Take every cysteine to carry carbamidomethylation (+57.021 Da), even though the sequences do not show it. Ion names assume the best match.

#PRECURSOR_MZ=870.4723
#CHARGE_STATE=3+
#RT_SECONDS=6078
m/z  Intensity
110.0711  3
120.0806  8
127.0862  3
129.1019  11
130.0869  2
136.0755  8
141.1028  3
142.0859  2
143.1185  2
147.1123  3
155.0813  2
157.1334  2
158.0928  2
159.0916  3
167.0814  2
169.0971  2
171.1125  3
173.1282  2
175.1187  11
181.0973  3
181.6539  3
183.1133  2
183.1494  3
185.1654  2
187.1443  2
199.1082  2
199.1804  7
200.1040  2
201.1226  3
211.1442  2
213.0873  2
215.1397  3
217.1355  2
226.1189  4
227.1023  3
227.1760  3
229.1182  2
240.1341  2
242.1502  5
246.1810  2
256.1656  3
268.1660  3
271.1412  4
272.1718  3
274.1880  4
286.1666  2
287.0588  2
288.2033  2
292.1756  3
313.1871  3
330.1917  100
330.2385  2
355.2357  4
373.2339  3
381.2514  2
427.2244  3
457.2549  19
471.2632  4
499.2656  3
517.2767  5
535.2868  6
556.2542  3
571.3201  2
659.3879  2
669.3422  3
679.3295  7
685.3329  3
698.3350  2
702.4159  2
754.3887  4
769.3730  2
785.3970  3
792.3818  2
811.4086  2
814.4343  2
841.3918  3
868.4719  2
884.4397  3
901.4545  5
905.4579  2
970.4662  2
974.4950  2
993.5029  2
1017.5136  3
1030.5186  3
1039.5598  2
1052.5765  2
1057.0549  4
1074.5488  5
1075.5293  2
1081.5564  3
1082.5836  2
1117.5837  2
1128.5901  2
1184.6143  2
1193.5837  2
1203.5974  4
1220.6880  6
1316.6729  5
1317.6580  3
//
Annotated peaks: 147.1123 [y1], 246.1810 [y2], 702.4159 [y7], 1017.5136 [y10], 1074.5488 [y11], 1203.5974 [y12], 1316.6729 [y13], 901.4545 [y17++], 1057.0549 [y20++], 227.1760 [b2], 355.2357 [b3], 1052.5765 [b10], 129.1019 [y1-H2O], 130.0869 [y1-NH3], 1117.5837 [b22-NH3++], 199.1804 [a2]
Proposed peptide: LLQAAPTLDELKLEGDEATGANIVK, strong, 90%
PTMs: none
Monoisotopic mass: 2608.3960 Da
Bond coverage: 12 of 24
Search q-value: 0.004
Protein: Chaperonin GroEL 2 (groEL2, P9WPE7)
Position in protein: 417-441
Peptide ends: one end was not made by the enzyme

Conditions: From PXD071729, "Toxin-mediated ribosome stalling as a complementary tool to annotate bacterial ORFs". The sample was sourced from Mycobacterium tuberculosis H37Rv. For digestion, trypsin was used. MS instrument: Orbitrap Eclipse.